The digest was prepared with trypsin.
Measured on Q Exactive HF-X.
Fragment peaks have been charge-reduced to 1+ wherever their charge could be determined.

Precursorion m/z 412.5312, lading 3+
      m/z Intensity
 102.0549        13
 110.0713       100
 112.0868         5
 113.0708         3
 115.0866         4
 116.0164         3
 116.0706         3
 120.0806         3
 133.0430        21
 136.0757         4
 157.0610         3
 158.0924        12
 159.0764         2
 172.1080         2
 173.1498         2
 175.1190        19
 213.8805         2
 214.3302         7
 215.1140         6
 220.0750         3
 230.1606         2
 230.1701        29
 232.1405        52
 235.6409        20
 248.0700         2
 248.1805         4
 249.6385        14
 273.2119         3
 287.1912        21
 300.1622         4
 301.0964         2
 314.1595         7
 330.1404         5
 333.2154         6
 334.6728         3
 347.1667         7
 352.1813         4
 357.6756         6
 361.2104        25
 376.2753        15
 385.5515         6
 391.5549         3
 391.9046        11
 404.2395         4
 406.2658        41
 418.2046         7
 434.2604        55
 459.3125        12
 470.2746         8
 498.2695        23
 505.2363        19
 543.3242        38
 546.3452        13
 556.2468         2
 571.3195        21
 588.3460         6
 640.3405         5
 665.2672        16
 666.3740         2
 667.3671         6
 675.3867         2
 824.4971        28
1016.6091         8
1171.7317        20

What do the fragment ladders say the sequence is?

The precursor, m/z 412.5312 with charge state 3+, has neutral mass 1234.572 Da.

y ions in order from the C-terminus, measured from water plus a proton (19.018):
y1 175.1190: +156.1012 = R
y2 232.1405: +57.0215 = G
y3 347.1667: +115.0262 = D
y4 418.2046: +71.0379 = A
y5 505.2363: +87.0317 = S
y6 665.2672: +160.0309 = C(+57.02)
From the last y ion up to MH+: 570.31 = an unresolved gap

Series: b; read from: N-terminus; start: a proton (1.007):
b1 287.1912: +286.1839 = G with the terminal +229.16
b2 434.2604: +147.0692 = F
b3 571.3195: +137.0591 = H

Peptide: (tmt)-GFHC(cam)SADGR | calculated mass: 1234.572 Da.

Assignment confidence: high, 99%
Peak identities:
- imm(H), 110.0713
- b2, 434.2604
- y2, 232.1405
- a2, 406.2658
- a3, 543.3242
- whole tag, 230.1701
- b1, 287.1912
- b3, 571.3195
- imm(C(cam)), 133.0430
- y5, 505.2363
- y1, 175.1190
- y6, 665.2672
- y1-NH3, 158.0924
- y4, 418.2046
- y3, 347.1667
- y2-NH3, 215.1140
- imm(R-NH3), 112.0868
- y3-NH3, 330.1404
- imm(F), 120.0806
- int. C(cam)S-CO, 220.0750
- int. SA, 159.0764
- int. C(cam)S, 248.0700